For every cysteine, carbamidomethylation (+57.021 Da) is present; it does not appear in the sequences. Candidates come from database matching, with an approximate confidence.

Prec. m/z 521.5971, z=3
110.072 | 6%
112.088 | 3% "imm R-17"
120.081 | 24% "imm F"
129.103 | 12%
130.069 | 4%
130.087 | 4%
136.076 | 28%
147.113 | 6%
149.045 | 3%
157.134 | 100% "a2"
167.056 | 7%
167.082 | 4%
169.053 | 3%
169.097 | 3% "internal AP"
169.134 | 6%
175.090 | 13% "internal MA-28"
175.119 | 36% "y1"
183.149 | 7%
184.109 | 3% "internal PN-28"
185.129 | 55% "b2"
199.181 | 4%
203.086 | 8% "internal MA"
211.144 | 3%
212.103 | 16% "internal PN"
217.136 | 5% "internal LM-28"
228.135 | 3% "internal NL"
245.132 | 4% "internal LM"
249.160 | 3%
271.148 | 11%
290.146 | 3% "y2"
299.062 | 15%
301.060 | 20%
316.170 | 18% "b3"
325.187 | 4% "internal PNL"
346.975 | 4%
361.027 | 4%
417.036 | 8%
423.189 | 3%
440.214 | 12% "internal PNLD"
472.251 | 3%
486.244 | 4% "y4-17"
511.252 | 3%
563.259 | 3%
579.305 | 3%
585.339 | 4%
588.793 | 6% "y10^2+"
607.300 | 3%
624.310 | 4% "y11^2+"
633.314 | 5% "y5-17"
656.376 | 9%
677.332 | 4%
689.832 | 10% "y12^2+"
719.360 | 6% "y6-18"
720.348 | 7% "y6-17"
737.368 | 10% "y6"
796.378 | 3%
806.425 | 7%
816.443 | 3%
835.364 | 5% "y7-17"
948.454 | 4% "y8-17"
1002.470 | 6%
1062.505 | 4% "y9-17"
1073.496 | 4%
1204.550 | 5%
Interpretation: ALMAPNLDSFGRDR
Posterior probability: 90%
Alternatives: -
Mods: none
Molecular formula: C66H107N21O21S
Mass error: +1.5 ppm
Backbone bonds with an ion: 6 of 13
Protein: PAX3- and PAX7-binding protein 1 (PAXBP1, Q9Y5B6)
Protein's organism: Homo sapiens
Precursor neutral mass: 1561.769 Da
Residues whose order the peaks leave open: A1-L2, P5-D8, S9-R12

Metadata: The sample is from Homo sapiens. Digestion: trypsin. Fragment ions were generated by HCD.